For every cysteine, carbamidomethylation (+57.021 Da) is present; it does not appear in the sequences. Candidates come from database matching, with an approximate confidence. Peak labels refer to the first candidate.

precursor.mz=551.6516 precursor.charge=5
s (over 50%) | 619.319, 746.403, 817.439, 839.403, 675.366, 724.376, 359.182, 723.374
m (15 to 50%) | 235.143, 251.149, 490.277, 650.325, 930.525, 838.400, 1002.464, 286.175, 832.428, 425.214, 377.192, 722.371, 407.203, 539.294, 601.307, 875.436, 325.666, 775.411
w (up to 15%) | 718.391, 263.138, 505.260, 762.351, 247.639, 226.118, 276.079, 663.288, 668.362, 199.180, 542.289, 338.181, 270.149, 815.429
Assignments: 377.192 (y2), 490.277 (y3), 619.319 (y4), 718.391 (y5), 775.411 (y6), 832.428 (y7), 251.149 (b2), 338.181 (b3), 425.214 (b4), 650.325 (b6), 325.666 (b6^2), 359.182 (y2-H2O), 601.307 (y4-H2O), 407.203 (b4-H2O)
Interpretation: LHSSPQMAAQHNM[Oxidation]VDDGSGGVEIW[Oxidation]R - long shot; or LHSSPQM[Oxidation]AAQHNMVDDGSGGVEIW[Oxidation]R - long shot

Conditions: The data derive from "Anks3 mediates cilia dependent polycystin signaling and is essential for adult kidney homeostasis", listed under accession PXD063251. Source organism: Mus musculus. Experimental condition: strain: Pkd1 flox/flox; Pax8rtTA; TetOCre; material: primary kidney cell culture; extract: anti-Anks3 immunoprecipitate, 75 kDa gel band. The peptides result from digestion with trypsin. Instrument for these spectra: Q Exactive Plus.